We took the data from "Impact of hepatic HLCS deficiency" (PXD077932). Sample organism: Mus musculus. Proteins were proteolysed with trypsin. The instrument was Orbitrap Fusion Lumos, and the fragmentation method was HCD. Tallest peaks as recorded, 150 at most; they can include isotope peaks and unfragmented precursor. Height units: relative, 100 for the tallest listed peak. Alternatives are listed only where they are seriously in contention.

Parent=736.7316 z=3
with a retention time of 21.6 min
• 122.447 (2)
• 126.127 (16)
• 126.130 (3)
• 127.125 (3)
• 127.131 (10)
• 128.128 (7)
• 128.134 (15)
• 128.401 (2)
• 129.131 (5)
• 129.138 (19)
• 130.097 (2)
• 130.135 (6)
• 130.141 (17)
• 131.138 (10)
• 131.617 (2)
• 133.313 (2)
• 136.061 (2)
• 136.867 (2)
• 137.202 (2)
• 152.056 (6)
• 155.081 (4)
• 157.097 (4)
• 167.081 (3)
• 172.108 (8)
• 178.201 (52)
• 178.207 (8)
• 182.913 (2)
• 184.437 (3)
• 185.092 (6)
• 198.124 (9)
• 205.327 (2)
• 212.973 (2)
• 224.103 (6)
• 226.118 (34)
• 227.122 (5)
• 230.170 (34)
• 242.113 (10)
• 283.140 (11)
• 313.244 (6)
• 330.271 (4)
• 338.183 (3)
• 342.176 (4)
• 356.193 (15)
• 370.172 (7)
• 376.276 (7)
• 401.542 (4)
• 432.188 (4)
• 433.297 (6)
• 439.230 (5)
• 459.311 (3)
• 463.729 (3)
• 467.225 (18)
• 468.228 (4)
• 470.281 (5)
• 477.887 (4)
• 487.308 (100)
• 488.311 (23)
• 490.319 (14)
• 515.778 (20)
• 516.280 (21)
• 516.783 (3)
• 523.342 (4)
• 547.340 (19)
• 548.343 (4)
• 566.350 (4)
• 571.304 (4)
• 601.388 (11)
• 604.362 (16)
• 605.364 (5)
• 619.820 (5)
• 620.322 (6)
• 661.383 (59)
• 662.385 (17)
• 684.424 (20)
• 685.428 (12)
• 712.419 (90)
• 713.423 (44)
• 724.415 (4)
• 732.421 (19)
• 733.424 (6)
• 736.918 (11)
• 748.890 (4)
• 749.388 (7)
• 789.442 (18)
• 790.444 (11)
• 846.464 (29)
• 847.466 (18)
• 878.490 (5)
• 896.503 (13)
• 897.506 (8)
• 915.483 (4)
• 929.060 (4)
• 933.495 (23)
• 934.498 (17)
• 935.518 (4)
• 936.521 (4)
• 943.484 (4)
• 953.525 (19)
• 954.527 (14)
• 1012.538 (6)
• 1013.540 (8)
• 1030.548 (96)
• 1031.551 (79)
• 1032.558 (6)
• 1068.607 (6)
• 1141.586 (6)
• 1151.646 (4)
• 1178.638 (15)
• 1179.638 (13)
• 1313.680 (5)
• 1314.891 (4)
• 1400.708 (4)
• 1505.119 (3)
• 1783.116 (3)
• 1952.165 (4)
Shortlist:
#1 K(tmt)EPQPSGPQPSGGAGGGGGK(tmt) 0.95
Backbone bonds with an ion: 15 of 19 | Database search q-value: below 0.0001 | Stretches of unproven order: K1-E2, P3-Q4, P5-S6, P8-Q9
Matched peaks: 126.13 (reporter ion), 126.13 (reporter ion), 127.13 (reporter ion), 127.13 (reporter ion), 128.13 (reporter ion), 128.13 (reporter ion), 129.13 (reporter ion), 129.14 (reporter ion), 130.14 (reporter ion), 130.14 (reporter ion), 131.14 (reporter ion), 155.08 (int(GP)), 157.10 (int(PS-CO)), 167.08 (int(PS-H2O)), 185.09 (int(PS)), 198.12 (int(PQ-CO)), 224.10 (int(PSG-H2O)), 226.12 (int(PQ)), 227.12 (int(PQ) 13C), 230.17 (whole tag), 242.11 (int(PSG)), 283.14 (int(GPQ)), 330.27 (a1), 370.17 (int(QPSG)), 376.28 (y1), 433.30 (y2), 459.31 (a2), 467.23 (int(PQPSG)), 468.23 (int(PQPSG) 13C), 470.28 (b2-NH3), 487.31 (b2), 488.31 (b2 13C), 490.32 (y3), 515.78 (y11^2), 516.28 (y11^2 13C), 516.78 (y11^2 13C2), 547.34 (y4), 548.34 (y4 13C), 566.35 (b3-H2O), 604.36 (y5), 605.36 (y5 13C), 619.82 (y13-NH3^2), 620.32 (y13-NH3^2 13C), 661.38 (y6), 662.39 (y6 13C), 684.42 (a4), 685.43 (a4 13C), 712.42 (b4), 713.42 (b4 13C), 732.42 (y7), 733.42 (y7 13C), 748.89 (y16^2), 749.39 (y16^2 13C), 789.44 (y8), 790.44 (y8 13C), 846.46 (y9), 847.47 (y9 13C), 878.49 (b6-H2O), 896.50 (b6), 897.51 (b6 13C), 915.48 (y10-H2O), 933.50 (y10), 934.50 (y10 13C), 935.52 (b7-H2O), 936.52 (b7-H2O 13C), 953.53 (b7), 954.53 (b7 13C), 1012.54 (y11-H2O), 1030.55 (y11), 1031.55 (y11 13C), 1032.56 (y11 13C2), 1141.59 (y12-NH3), 1178.64 (b9), 1179.64 (b9 13C)